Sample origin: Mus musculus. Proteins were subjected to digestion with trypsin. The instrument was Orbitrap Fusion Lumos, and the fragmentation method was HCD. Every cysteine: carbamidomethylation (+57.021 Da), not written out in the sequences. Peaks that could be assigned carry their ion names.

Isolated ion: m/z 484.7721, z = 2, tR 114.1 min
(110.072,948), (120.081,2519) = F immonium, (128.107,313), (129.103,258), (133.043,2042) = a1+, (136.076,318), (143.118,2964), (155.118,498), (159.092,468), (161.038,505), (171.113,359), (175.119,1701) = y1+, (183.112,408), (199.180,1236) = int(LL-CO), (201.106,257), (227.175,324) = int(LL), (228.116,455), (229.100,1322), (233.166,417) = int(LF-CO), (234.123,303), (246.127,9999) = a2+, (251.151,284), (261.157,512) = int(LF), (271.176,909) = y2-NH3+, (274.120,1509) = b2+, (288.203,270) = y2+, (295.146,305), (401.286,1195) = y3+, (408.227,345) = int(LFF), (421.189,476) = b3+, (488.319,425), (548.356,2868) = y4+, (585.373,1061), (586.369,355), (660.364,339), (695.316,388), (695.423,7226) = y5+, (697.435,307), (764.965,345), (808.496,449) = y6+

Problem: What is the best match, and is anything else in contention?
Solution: CLFFLLR [0.99]

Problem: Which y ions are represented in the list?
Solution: y1, y2, y3, y4, y5 and y6.

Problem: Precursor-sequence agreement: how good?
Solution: The calculated m/z comes out at 484.7729, for an error of -1.8 ppm.

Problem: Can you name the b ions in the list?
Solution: b2 and b3.

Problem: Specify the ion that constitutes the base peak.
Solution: m/z 246.127 is identified as a2+, representing the first 2 residues (CL), charge 1+, minus CO.